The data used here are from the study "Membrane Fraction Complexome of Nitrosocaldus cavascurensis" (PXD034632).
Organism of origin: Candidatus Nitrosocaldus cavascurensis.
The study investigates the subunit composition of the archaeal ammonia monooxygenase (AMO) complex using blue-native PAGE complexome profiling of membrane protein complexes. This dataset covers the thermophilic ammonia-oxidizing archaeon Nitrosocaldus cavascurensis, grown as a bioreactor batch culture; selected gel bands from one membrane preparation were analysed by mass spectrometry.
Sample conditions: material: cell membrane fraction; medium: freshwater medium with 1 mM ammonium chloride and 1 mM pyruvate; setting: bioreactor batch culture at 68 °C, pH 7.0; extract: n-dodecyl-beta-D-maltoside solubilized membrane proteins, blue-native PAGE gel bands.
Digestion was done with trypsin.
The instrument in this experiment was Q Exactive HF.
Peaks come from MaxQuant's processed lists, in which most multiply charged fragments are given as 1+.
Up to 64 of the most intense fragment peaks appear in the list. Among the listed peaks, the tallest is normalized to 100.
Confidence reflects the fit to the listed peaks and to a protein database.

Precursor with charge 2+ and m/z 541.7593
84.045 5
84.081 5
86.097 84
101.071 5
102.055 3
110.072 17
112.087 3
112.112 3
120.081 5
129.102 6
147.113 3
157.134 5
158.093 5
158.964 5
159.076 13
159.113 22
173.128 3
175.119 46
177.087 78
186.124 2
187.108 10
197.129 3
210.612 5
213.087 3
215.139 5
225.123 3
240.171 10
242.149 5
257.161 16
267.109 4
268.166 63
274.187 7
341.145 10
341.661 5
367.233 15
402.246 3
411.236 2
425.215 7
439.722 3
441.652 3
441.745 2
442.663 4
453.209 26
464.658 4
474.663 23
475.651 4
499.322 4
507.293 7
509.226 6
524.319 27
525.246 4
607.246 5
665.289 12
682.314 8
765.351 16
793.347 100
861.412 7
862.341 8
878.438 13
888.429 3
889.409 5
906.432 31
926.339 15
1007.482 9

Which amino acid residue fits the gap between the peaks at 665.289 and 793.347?
With a residue mass of 128.059, glutamine (Q) matches the gap of 128.058.

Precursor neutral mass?
1081.504 Da, the result of (m/z minus 1.00728) times 2.

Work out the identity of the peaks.
- E-H2O immonium, 84.05
- L/I immonium, 86.10
- Q immonium, 101.07
- E immonium, 102.06
- H immonium, 110.07
- y2-H2O, 159.08
- a2, 159.11
- y2, 177.09
- b2, 187.11
- internal-IT-H2O, 197.13
- internal-PD, 213.09
- internal-IT, 215.14
- internal-QI, 242.15
- internal-EH, 267.11
- internal-PDQ, 341.15
- a4, 425.22
- b4, 453.21
- b6, 665.29
- a7, 765.35
- b7, 793.35
- a8, 878.44
- b8-H2O, 888.43
- b8-NH3, 889.41
- b8, 906.43
- b9, 1007.48

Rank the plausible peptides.
SVEHPDQITG, 99%

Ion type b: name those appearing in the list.
b2, b4, b6, b7, b8 and b9.

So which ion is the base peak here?
mz=793.347; ion=b7; description=the first 7 residues (SVEHPDQ), charge 1+

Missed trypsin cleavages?
None present.

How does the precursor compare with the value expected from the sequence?
Taking 541.7593 as the calculated m/z, the error equals 0.0 ppm.